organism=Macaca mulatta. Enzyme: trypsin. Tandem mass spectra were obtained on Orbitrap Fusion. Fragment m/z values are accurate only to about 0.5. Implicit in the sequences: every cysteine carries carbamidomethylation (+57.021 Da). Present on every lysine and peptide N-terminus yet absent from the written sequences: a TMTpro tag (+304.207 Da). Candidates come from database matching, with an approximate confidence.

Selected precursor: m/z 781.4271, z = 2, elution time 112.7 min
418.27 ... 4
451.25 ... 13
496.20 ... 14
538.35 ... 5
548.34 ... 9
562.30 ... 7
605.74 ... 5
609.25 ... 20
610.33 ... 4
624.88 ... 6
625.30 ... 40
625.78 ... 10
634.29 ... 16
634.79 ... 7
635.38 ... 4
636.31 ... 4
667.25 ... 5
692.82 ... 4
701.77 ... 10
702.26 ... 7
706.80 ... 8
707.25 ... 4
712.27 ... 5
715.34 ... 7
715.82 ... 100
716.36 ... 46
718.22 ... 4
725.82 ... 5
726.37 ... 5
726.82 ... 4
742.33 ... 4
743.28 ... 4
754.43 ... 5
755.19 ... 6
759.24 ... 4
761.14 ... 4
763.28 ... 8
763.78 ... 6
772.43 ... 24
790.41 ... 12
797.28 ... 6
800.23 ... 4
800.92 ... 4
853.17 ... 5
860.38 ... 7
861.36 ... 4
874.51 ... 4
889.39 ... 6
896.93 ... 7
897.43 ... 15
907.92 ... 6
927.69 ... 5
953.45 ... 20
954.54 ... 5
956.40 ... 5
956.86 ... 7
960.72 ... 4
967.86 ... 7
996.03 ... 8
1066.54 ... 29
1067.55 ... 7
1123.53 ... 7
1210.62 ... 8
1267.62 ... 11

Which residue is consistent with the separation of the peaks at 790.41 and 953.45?
Difference 163.04, in line with tyrosine (Y) (residue mass 163.06).

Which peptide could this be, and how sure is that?
1) IDSGLYLGSGYL | 99%

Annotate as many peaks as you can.
b(7)+ = 1066.54, b(6)+ = 953.45, y(6)+ = 609.25, y(5)+ = 496.20, b(5)+ = 790.41, b(10)+ = 1267.62, b(9)+ = 1210.62, b(8)+ = 1123.53, b(7)+ 13C = 1067.55, b(6)+ 13C = 954.54, b(1)+ = 418.27, y(6)+ 13C = 610.33

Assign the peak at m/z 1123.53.
The peak at m/z 1123.53 is b(8)+: the first 8 residues (IDSGLYLG), charge 1+.

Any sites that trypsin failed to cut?
No.